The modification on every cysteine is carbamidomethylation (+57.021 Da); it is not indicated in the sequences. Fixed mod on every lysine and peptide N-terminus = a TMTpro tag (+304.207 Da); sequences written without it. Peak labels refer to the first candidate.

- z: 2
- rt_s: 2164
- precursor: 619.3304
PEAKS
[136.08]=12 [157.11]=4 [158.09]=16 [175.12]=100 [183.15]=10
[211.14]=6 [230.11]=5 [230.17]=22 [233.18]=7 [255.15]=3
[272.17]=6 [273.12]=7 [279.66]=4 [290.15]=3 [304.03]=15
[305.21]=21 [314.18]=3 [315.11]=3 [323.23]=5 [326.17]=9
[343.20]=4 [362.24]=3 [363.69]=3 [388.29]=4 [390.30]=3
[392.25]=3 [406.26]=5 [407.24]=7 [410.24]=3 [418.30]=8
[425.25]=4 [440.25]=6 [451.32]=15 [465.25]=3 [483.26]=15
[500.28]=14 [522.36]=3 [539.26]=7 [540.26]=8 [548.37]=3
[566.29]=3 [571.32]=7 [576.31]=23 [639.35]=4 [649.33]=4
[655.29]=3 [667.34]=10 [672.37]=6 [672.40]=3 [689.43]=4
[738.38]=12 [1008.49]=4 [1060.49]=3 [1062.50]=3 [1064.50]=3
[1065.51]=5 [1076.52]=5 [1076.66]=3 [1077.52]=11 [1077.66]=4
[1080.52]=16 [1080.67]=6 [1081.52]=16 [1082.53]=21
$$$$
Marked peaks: y1 +R = 175.12, y2 +D = 290.15, y4 +PL = 500.28, y5 +A = 571.32, y6 +T = 672.37, b1 +T = 406.26, b2 +C = 566.29, b3 +T = 667.34, b4 +A = 738.38, y1-H2O = 157.11, y1-NH3 = 158.09, y2-NH3 = 273.12, y4-NH3 = 483.26, b3-H2O = 649.33, a3 = 639.35, internal-PLD = 326.17, tag ion = 305.21
Ranking:
- TCTAPLDR (confidence 99%)
Modified residues: only the fixed ones
Molecular formula: C45[13C]7H89N13[15N]2O17S
Error: +0.4 ppm
Bond coverage: 6 of 7
Precursor neutral mass: 1236.646 Da
Order not fixed by the main ion series: P5-L6

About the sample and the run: The sample analysed here came from Rattus norvegicus. Protein cleavage by trypsin. Acquired on Q Exactive HF with HCD.